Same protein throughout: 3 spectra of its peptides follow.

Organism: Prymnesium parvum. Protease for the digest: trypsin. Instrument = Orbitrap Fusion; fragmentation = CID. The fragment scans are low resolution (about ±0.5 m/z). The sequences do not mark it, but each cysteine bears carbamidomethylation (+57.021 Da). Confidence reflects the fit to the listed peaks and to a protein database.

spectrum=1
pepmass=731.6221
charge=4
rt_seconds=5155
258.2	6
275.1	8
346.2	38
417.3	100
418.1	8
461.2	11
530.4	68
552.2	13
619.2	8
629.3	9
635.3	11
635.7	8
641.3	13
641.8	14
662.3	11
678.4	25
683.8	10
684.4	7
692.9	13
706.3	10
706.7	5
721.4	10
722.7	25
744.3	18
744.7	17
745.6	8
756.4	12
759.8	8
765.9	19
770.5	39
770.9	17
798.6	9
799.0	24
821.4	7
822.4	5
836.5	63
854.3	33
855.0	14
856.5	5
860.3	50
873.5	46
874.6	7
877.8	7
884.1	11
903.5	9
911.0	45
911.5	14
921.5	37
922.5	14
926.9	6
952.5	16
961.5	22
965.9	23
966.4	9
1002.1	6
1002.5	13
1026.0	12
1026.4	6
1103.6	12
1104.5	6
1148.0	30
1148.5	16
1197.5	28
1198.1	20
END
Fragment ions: y2+ +QK = 275.1, y3+ +A = 346.2, y4+ +A = 417.3, y5+ +L = 530.4, y6+ +V = 629.3, y8+ +ED = 873.5, y9+ +E = 1002.5, y10+ +T = 1103.6, y13++ +PAL = 692.9, y16++ +EGA = 821.4, y19++ +PYT = 1002.1, b8+ = 921.5, b8++ = 461.2, b11++ +PYT = 641.8, b12++ +E = 706.3, b14++ +GA = 770.5, b16++ +PA = 854.3, b17++ +L = 911.0, b18++ +T = 961.5, b19++ +E = 1026.0, b21++ +ED = 1148.0, b22++ +V = 1197.5, b23+++ +L = 836.5, b24+++ +A = 860.3, b25+++ +A = 884.1, y2-NH3+ = 258.2, y8-NH3+ = 856.5, b8-H2O+ = 903.5, b18-H2O++ = 952.5, y4+ isotope = 418.1, y8+ isotope = 874.6, b8+ isotope = 922.5, y10+ isotope = 1104.5
Top candidate: IFLHHSSVPYTEGAPALTEEDVLAAQK
Conf.: high

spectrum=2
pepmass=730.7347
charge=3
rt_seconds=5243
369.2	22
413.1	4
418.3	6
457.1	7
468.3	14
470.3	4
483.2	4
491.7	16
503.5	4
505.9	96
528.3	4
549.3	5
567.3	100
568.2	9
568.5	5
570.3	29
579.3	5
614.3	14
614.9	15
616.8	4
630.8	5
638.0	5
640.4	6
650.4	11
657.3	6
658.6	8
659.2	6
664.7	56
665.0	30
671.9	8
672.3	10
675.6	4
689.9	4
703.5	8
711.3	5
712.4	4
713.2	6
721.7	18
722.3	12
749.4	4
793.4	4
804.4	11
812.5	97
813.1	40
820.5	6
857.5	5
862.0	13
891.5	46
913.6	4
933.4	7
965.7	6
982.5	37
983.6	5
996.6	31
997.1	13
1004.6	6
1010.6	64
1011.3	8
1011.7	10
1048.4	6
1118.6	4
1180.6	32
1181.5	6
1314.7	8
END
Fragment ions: y6+ = 703.5, y8+ +PI = 913.6, y9+ +P = 1010.6, y9++ = 505.9, y10++ +M(ox) = 579.3, y11++ +A = 614.9, y12++ +N = 672.3, y15++ +PLA = 812.5, y16++ +V = 862.0, y19++ +PTA = 996.6, b5+ = 468.3, b6+ +V = 567.3, b12+ = 1180.6, y10-H2O++ = 570.3, b6-H2O+ = 549.3, a4+ = 369.2, a9+ = 820.5, b6+ isotope = 568.2, b12+ isotope = 1181.5
Top candidate: VVPTAVPLANAM(ox)PPITQAEVR
Conf.: high

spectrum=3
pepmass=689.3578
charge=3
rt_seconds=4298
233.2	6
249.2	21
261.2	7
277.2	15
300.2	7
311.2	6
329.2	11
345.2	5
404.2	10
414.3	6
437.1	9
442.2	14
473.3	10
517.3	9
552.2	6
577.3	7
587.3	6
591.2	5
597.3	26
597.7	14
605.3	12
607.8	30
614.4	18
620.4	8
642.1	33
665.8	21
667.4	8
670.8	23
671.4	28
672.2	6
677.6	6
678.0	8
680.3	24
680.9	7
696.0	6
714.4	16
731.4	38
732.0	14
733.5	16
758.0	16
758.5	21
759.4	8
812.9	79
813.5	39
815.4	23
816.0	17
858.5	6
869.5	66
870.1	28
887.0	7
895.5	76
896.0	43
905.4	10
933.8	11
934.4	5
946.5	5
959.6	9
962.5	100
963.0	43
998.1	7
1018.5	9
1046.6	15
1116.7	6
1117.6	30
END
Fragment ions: y3+ +PTK = 345.2, y4+ +K = 473.3, y5+ +F = 620.4, y6+ +L = 733.5, y8+ +NV = 946.5, y11++ +GHS = 614.4, y12++ +Y = 696.0, y13++ +A = 731.4, y14++ +Y = 812.9, y15++ +L = 869.5, y16++ +E = 933.8, y17++ +G = 962.5, y17+++ = 642.1, y18++ +A = 998.1, y18+++ = 665.8, b4+ = 329.2, b5+ +L = 442.2, b6+ +Y = 605.3, b13++ = 667.4, y7-NH3+ = 815.4, b6-H2O+ = 587.3, a5+ = 414.3, y9++ or b10++ = 517.3
Top candidate: AAGELYAYGHSNVLFKPTK
Conf.: high

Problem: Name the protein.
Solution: Uncharacterized protein (AB1Y20_011558, A0AB34IJH0).

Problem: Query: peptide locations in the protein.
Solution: VVPTAVPLANAMPPITQAEVR (51-71), IFLHHSSVPYTEGAPALTEEDVLAAQK (212-238), AAGELYAYGHSNVLFKPTK (432-450).

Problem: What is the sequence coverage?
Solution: Residue count: 67 covered of 720 total (9%).